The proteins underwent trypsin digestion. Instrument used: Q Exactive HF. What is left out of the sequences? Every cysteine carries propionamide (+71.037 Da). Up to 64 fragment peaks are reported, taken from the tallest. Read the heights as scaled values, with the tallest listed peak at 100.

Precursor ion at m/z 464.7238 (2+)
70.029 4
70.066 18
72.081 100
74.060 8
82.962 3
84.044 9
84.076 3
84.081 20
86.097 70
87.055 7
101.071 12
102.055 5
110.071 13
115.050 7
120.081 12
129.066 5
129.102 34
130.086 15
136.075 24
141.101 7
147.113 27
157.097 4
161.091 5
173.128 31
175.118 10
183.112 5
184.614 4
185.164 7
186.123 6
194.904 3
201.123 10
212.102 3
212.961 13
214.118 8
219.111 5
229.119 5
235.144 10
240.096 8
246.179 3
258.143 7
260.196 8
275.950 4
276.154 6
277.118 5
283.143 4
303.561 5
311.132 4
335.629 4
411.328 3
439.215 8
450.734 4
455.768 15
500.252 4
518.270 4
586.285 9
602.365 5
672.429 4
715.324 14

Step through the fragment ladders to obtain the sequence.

Taking the precursor at m/z 464.7238 with its charge of 2+, we get a neutral mass of 927.433 Da.

y ions, from the C-terminus, starting at water plus a proton (19.018):
y1 147.113: +128.095 = K
y2 276.154: +129.041 = E
y3 439.215: +163.061 = Y
y4 586.285: +147.070 = F
y5 715.324: +129.039 = E
What is left from the last y ion to MH+: 213.12 = a gap that fits G + R, or N + V (order open)

b series, N-terminal end first, starting from the mass of a proton (1.007):
b? 115.050: +114.043 = tentatively N, or G + G
b? 214.118: +99.068 = V

Result: <114.043>VEFYEK, incomplete where a mass is shown.

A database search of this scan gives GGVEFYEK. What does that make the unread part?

- GG: calculated 114.043, observed 114.043
Its calculated mass is 927.434 Da, and the precursor gives 927.433.

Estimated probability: 0.99
Peak identities:
ion	m/z
imm. V	72.081
imm. E-18	84.044
imm. K-17	84.081
a(2)	87.055
imm. E	102.055
b(2)	115.050
imm. F	120.081
y(1)-18	129.102
y(1)-17	130.086
imm. Y	136.075
y(1)	147.113
a(3)	186.123
b(3)	214.118
y(2)-18	258.143
y(2)	276.154
y(3)	439.215
y(4)	586.285
y(5)	715.324